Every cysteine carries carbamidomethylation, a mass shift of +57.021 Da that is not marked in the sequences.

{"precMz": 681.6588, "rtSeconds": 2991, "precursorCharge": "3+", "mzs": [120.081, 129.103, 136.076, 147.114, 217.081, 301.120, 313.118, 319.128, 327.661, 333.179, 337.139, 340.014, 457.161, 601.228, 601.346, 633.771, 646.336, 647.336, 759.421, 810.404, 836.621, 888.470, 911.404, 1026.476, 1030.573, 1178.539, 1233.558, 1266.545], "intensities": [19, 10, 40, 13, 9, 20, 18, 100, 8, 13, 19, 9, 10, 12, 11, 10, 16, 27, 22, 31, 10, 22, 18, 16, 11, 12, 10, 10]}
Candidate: GIRN(+0.98)GFLEESEYSQVADK
Est. probability: 85%
Alternatives: other 15%
Modified residues: deamidation on N4; Error: -2.3 ppm; Share of listed intensity explained: 49%; Bond coverage: 8 of 17; Source protein: DNA, SC001 (AO090001000063, Q2UP92); Protein positions: 297-314; Protein's organism: Aspergillus oryzae; Order taken from the database: G1-F6, S10-E11, S13-V15, A16-D17
Assignments: 136.076: imm(Y); 810.404: y7; 647.336: y6; 759.421: b7; 888.470: b8; 120.081: imm(F); 1026.476: y9; 646.336: b6; 333.179: y3; 147.114: y1; 1266.545: y11-H2O; 1233.558: b11; 633.771: y11-H2O++; 129.103: y1-H2O

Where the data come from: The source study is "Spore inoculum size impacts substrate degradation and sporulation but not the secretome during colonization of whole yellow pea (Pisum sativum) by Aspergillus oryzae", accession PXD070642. Species in the dataset: Lathyrus oleraceus and Aspergillus oryzae RIB40. Sample conditions: material: aqueous extract of colonized pea; time: 7 days; medium: whole yellow pea (solid-state fermentation). Proteolysis: trypsin. Analysis was carried out on Orbitrap Exploris 480.